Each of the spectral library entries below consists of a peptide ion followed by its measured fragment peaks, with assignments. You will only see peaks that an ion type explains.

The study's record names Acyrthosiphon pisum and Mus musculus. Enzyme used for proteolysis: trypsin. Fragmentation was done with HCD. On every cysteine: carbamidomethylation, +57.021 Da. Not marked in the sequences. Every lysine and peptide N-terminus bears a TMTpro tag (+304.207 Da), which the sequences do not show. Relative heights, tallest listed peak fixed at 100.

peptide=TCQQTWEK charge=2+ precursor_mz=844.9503
822.41 <100> [b4+]  451.32 <90> [y1+]  766.44 <90> [y3+]  923.46 <87> [b5+]  867.49 <73> [y4+]
1238.58 <71> [b7+]  580.36 <59> [y2+]  694.35 <53> [b3+]  406.26 <50> [b1+]  305.21 <45> [intact tag]
1109.54 <43> [b6+]  566.29 <32> [b2+]  1283.64 <31> [y7+]  995.55 <30> [y5+]  1081.54 <27> [a6+]
794.41 <25> [a4+]  905.45 <22> [b5-H2O+]  666.36 <21> [a3+]  895.46 <19> [a5+]  1091.53 <19> [b6-H2O+]
835.94 <19> [precursor-H2O++]  1123.61 <17> [y6+]  978.52 <14> [y5-NH3+]  538.30 <11> [a2+]  1106.58 <11> [y6-NH3+]
1210.59 <10> [a7+]  378.27 <10> [a1+]  289.10 <8> [CQ internal]
ID confidence: very strong, 99%

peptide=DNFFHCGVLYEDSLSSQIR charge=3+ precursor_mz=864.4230
110.07 <100> [Imm-H]  828.42 <83> [b4+]  681.35 <56> [b3+]  1197.58 <50> [y10+]  591.77 <45> [b7++]
790.44 <43> [y7+]  120.08 <42> [Imm-F]  1310.66 <40> [y11+]  641.30 <29> [b8++]  1034.51 <27> [y9+]
1466.75 <26> [y13+]  800.43 <23> [a4+]  483.24 <22> [b5++]  1626.78 <21> [y14+]  905.47 <20> [y8+]
534.28 <20> [b2+]  563.26 <17> [b6++]  653.36 <15> [a3+]  175.12 <14> [y1+]  965.48 <11> [b5+]
420.24 <11> [b1+]  317.13 <10> [CGV internal]  697.85 <9> [b9++]  590.33 <8> [y5+]  517.75 <8> [y9++]
1409.73 <7> [y12+]  298.10 <6> [HC internal]  1764.84 <6> [y15+ isotope]  703.41 <5> [y6+]  218.06 <5> [CG internal]
1763.84 <5> [y15+]  136.08 <5> [Imm-Y]  937.49 <5> [a5+]  503.29 <4> [y4+]  454.19 <4> [HCGV internal]
1016.50 <4> [y9-H2O+]  882.92 <3> [y15++ isotope]  355.12 <3> [HCG internal]  1179.56 <3> [y10-H2O+]  1609.76 <3> [y14-NH3+]
285.13 <3> [FH internal]  1292.65 <3> [y11-H2O+]  882.42 <3> [y15++]  288.20 <2> [y2+]  271.18 <2> [y2-NH3+]
772.43 <2> [y7-H2O+]
ID confidence: very strong, 99%

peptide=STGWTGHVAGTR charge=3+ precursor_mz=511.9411
110.07 <100> [Imm-H]  503.29 <27> [y5+]  404.23 <25> [y4+]  159.09 <22> [Imm-W]  697.37 <22> [y7+]
550.32 <22> [b3+]  798.42 <17> [y8+]  894.46 <17> [b6+]  736.39 <10> [b4+]  708.40 <9> [a4+]
640.35 <9> [y6+]  175.12 <8> [y1+]  305.21 <7> [intact tag]  320.68 <7> [y6++]  837.44 <6> [b5+]
195.09 <5> [GH internal]  493.29 <5> [b2+]  1041.52 <5> [y10+]  333.19 <5> [y3+]  167.09 <4> [GH-CO internal]
1142.57 <4> [y11+]
ID confidence: very strong, 99%

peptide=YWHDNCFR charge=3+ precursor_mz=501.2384
110.07 <100> [Imm-H]  711.29 <83> [y5+]  468.28 <63> [b1+]  596.26 <52> [y4+]  159.09 <44> [Imm-W]
848.35 <44> [y6+]  1034.43 <23> [y7+]  440.28 <23> [a1+]  654.36 <21> [b2+]  424.68 <18> [y6++]
175.12 <16> [y1+]  305.21 <16> [intact tag]  120.08 <14> [Imm-F]  626.36 <13> [a2+]  136.08 <11> [Imm-Y]
579.23 <7> [y4-NH3+]  482.22 <7> [y3+]  694.26 <7> [y5-NH3+]  453.73 <6> [b4++]  253.09 <6> [HD internal]
509.20 <6> [y7-NH3++]  831.32 <6> [y6-NH3+]  158.09 <6> [y1-NH3+]  322.19 <4> [y2+]  305.16 <4> [y2-NH3+]
465.19 <4> [y3-NH3+]  510.75 <4> [b5++]  390.11 <4> [DNC internal]  324.15 <4> [WH internal]  396.21 <3> [b3++]
112.09 <3> [Imm-R-NH3]  275.08 <3> [NC internal]  517.72 <3> [y7++]  296.15 <3> [WH-CO internal]  693.28 <3> [y5-H2O+]
ID confidence: very strong, 99%

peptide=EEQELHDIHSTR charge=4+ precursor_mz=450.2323
110.07 <100> [Imm-H]  434.26 <40> [b1+]  728.37 <40> [y6+]  175.12 <38> [y1+]  363.20 <28> [y3+]
433.22 <25> [y7++]  305.21 <24> [intact tag]  563.30 <23> [b2+]  613.34 <23> [y5+]  500.26 <22> [y4+]
253.09 <17> [HD internal]  250.63 <14> [y4++]  366.18 <9> [LHD internal]  251.15 <9> [LH internal]  691.36 <9> [b3+]
406.26 <8> [a1+]  865.43 <8> [y7+]  820.40 <8> [b4+]  593.29 <7> [b7++]  112.09 <6> [Imm-R-NH3]
535.30 <6> [a2+]  158.09 <6> [y1-NH3+]  489.76 <5> [y8++]  276.17 <5> [y2+]  223.16 <4> [LH-CO internal]
307.17 <4> [y5++]  609.80 <4> [y10-NH3++]
ID confidence: very strong, 99%

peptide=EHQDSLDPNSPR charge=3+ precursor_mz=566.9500
570.30 <100> [y5+]  434.26 <32> [b1+]  110.07 <31> [Imm-H]  571.31 <30> [b2+]  407.70 <24> [b4++]
1000.47 <14> [y9+]  885.44 <12> [y8+]  442.22 <11> [b5-H2O++]  350.19 <11> [b3++]  685.33 <10> [y6+]
451.22 <10> [b5++]  543.32 <9> [a2+]  553.27 <7> [y5-NH3+]  286.16 <7> [b2++]  565.28 <6> [b7++]
255.15 <6> [y2-NH3+]  399.19 <6> [b4-NH3++]  798.41 <5> [y7+]  175.12 <4> [y1+]  556.76 <4> [b7-NH3++]
473.25 <4> [y4+]  272.17 <4> [y2+]  406.26 <3> [a1+]  1128.53 <3> [y10+]  299.14 <3> [PNS internal]
359.20 <3> [y3+]  442.71 <3> [b5-NH3++]  1111.50 <2> [y10-NH3+]  285.65 <2> [y5++]  305.21 <2> [intact tag]
456.22 <2> [y4-NH3+]  212.10 <2> [PN internal]  342.18 <2> [y3-NH3+]  561.28 <2> [precursor-NH3+++]  244.09 <2> [QD internal]
552.29 <2> [y5-H2O+]  266.12 <2> [HQ internal]  556.27 <2> [b7-H2O++]
ID confidence: very strong, 99%